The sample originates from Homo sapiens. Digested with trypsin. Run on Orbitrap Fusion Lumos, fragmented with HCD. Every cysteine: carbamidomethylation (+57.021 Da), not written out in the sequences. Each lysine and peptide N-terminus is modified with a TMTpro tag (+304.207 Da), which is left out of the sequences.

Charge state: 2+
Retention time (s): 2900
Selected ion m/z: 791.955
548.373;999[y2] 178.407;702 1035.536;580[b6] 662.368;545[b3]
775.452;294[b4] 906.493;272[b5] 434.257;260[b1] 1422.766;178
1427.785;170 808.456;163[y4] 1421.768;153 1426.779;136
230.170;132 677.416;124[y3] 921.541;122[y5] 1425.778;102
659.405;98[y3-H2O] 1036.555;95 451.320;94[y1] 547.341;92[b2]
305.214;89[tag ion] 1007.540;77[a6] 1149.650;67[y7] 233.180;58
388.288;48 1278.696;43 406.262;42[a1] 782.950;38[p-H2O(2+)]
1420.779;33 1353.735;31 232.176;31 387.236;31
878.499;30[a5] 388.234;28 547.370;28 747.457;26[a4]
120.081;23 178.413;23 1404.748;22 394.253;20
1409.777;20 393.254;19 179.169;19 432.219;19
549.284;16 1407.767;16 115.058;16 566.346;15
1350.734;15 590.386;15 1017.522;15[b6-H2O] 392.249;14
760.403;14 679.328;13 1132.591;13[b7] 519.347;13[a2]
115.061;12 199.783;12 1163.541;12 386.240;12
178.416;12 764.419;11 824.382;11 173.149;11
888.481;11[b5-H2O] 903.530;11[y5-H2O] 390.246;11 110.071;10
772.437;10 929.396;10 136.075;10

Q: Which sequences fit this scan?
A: ELDIMEPK
Estimated confidence: 99%

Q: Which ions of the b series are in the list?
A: b1, b2, b3, b4, b5, b6 and b7.